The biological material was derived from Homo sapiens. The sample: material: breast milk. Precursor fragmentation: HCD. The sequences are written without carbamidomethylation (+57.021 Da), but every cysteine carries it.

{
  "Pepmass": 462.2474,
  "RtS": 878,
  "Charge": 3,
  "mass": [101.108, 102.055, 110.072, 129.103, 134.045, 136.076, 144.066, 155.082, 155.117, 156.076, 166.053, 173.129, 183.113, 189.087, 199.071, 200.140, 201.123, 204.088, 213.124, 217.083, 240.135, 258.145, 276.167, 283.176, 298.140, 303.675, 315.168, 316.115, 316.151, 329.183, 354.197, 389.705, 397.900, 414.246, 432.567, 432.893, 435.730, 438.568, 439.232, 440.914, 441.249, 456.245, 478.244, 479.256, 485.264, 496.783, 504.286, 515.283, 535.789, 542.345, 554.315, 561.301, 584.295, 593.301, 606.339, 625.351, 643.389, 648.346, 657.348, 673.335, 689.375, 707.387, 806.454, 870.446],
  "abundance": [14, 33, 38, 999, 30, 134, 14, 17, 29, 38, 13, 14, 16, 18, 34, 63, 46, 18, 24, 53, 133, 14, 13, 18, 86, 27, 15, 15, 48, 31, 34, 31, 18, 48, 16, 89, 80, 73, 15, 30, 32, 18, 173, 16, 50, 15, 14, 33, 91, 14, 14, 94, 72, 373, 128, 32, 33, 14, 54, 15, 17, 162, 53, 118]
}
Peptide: AKDTVYTKGRVM(ox)
Confidence: 99%
Mods: oxidation on M12 | Theoretical neutral mass: 1383.7180 Da | From protein: Beta-casein (CSN2, P05814) | Protein positions: 104-115 | Organism: Homo sapiens | Observed mass: 1383.720 Da
Explained peaks: 101.108 = imm(K), 102.055 = y1-CH4SO, 136.076 = imm(Y), 166.053 = y1, 183.113 = b2-NH3, 189.087 = int DT-CO, 199.071 = int DT-H2O, 200.140 = b2, 201.123 = y2-CH4SO, 217.083 = int DT, 258.145 = b5(2+), 298.140 = b3-NH3, 303.675 = y5(2+), 315.168 = b3, 316.151 = int DTV, 354.197 = y6(2+), 414.246 = y4-CH4SO, 435.730 = y7(2+), 438.568 = y11(3+), 440.914 = precursor-CH4SO(3+), 441.249 = precursor-CH4SO(3+) isotope, 456.245 = precursor-H2O(3+), 478.244 = y4, 485.264 = y8(2+), 515.283 = b5, 535.789 = y9(2+), 542.345 = y5-CH4SO, 561.301 = y10-CH4SO(2+), 584.295 = y10-H2O(2+), 593.301 = y10(2+), 606.339 = y5, 625.351 = y11-CH4SO(2+), 643.389 = y6-CH4SO, 648.346 = y11-H2O(2+), 657.348 = y11(2+), 689.375 = y6-H2O, 707.387 = y6, 806.454 = y7-CH4SO, 870.446 = y7